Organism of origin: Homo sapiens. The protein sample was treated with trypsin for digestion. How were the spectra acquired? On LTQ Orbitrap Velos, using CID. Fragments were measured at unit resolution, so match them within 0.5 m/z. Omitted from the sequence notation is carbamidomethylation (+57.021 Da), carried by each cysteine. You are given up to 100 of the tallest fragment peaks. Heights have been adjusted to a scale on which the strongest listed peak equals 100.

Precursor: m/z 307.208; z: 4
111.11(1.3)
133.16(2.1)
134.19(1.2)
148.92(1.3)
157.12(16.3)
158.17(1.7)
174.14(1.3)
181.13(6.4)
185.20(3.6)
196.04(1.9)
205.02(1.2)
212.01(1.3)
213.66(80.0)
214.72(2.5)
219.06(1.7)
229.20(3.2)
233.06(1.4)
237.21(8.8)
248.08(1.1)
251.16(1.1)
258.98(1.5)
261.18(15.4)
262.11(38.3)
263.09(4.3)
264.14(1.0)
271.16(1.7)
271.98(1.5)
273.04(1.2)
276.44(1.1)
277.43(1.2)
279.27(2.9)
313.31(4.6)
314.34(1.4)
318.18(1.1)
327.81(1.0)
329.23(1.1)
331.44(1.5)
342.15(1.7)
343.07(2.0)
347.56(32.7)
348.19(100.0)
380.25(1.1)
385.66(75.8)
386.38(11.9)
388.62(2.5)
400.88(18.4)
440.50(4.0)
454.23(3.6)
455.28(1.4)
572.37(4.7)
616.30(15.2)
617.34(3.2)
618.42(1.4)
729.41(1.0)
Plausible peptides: {"AIR[+6.0201]PQIDLK[+4.0251]R[+6.0201]": "99%"}
Monoisotopic mass: 1224.8007 Da | Share of listed intensity explained: 63% | Backbone bonds with an ion: 7 of 9 | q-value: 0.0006 | Species: Homo sapiens | Precursor neutral mass: 1224.803 Da | Order taken from the database: P4-Q5, I6-D7
Fragment assignments: y1 (181.13), y2 (313.31), y7(2+) (440.50), y8(3+) (348.19), y9(3+) (385.66), b2 (185.20), b5 (572.37), b7(2+) (400.88), a2 or y2(2+) (157.12), y3(2+) or b4-H2O(2+) (213.66)